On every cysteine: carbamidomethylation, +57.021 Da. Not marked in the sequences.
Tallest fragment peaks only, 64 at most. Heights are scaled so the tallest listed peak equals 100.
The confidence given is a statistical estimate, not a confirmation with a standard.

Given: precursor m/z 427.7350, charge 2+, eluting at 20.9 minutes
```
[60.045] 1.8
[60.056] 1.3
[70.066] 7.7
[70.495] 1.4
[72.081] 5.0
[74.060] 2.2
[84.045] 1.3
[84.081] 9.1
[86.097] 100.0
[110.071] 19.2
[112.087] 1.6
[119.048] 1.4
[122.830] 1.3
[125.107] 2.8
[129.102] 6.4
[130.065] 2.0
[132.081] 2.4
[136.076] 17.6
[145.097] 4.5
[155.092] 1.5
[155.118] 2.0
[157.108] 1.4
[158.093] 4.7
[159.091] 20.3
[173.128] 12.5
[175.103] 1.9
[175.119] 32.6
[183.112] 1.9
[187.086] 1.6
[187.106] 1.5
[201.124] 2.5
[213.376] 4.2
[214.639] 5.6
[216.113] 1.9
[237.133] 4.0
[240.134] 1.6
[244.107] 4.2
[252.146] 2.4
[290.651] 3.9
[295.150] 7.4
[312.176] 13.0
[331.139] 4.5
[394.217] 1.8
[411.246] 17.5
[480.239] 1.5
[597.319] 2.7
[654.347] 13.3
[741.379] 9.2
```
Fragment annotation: 60.045 [immonium S] | 72.081 [immonium V] | 86.097 [immonium L/I] | 110.071 [immonium H] | 112.087 [immonium R-NH3] | 157.108 [y1-H2O] | 158.093 [y1-NH3] | 159.091 [immonium W] | 173.128 [a2] | 175.119 [y1] | 183.112 [b2-H2O] | 201.124 [b2] | 216.113 [int(GW-CO)] | 237.133 [int(VH)] | 240.134 [b3-H2O] | 244.107 [int(GW)] | 290.651 [y4-NH3(2+)] | 295.150 [y2-NH3] | 312.176 [y2] | 331.139 [int(SGW)] | 394.217 [y3-NH3] | 411.246 [y3] | 597.319 [y4] | 654.347 [y5] | 741.379 [y6]
Potential peptides:
* LSGWVHR, probability 0.99
Formula: C39H59N13O9; Theoretical neutral mass: 853.4559 Da; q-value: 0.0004; Precursor neutral mass: 853.455 Da; Residues the ladder does not order: none

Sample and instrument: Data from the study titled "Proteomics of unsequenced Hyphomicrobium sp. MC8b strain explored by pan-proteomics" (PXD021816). Source organism: Hyphomicrobium sp. MC8b. Experimental condition: strain: MC8b; material: cells; medium: mineral minimal medium; time: exponential phase; genome: PRJEB40967. Proteins were subjected to digestion with trypsin. For these measurements the instrument was Q Exactive HF.